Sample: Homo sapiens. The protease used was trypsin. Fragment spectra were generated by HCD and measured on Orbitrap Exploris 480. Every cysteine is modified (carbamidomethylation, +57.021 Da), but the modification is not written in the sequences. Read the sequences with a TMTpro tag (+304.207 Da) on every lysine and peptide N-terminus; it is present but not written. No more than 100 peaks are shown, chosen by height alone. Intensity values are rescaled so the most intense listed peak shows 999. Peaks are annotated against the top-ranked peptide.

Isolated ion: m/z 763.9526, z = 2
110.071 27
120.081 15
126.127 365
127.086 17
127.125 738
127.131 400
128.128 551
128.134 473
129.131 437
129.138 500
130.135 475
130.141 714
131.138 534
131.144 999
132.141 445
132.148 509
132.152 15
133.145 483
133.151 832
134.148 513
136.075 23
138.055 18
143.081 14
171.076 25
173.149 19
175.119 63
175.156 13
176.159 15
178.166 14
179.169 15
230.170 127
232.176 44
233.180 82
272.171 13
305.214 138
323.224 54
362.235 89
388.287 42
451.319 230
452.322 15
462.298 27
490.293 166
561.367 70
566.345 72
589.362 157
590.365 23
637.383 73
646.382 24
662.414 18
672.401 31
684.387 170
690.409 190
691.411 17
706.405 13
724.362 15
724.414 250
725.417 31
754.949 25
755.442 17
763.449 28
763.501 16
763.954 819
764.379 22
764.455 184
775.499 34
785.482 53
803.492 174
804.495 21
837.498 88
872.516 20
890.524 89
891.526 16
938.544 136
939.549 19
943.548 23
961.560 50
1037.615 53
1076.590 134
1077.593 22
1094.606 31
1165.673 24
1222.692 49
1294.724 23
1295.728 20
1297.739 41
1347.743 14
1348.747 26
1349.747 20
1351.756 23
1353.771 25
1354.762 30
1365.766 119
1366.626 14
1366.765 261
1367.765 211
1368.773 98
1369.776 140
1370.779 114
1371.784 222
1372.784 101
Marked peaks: 126.13 = reporter ion | 127.13 = reporter ion | 127.13 = reporter ion | 128.13 = reporter ion | 128.13 = reporter ion | 129.13 = reporter ion | 129.14 = reporter ion | 130.14 = reporter ion | 130.14 = reporter ion | 131.14 = reporter ion | 131.14 = reporter ion | 132.14 = reporter ion | 132.15 = reporter ion | 132.15 = reporter ion | 133.15 = reporter ion | 133.15 = reporter ion | 134.15 = reporter ion | 305.21 = whole tag | 362.24 = b1 | 451.32 = y1 | 452.32 = y1 M+1 | 462.30 = a2 | 490.29 = b2 | 561.37 = a3 | 566.35 = y2 | 589.36 = b3 | 590.37 = b3 M+1 | 637.38 = y3 | 662.41 = a4 | 672.40 = b4-H2O | 690.41 = b4 | 691.41 = b4 M+1 | 706.41 = y4-H2O | 724.41 = y4 | 725.42 = y4 M+1 | 754.95 = p-H2O^2+ | 763.95 = p^2+ | 764.46 = p^2+ M+1 | 775.50 = a5 | 785.48 = b5-H2O | 803.49 = b5 | 804.50 = b5 M+1 | 837.50 = y5 | 872.52 = b6-H2O | 890.52 = b6 | 891.53 = b6 M+1 | 938.54 = y6 | 939.55 = y6 M+1 | 943.55 = b7-H2O | 961.56 = b7 | 1037.62 = y7 | 1076.59 = b8 | 1077.59 = b8 M+1 | 1165.67 = y8
Candidate: GQVTISADK
P(correct): 99%
PTMs: only the fixed ones
Elemental formula: C54[13C]14H117N13[15N]4O21
Calculated monoisotopic mass: 1525.8961 Da
Precursor mass error: -3.6 ppm
Intensity explained: 83%
Cleavages seen: 8 of 8
Protein: Immunoglobulin heavy variable 5-51 (IGHV5-51, A0A0C4DH38)
Measured neutral mass: 1525.891 Da
Cleavage: one end was not made by the enzyme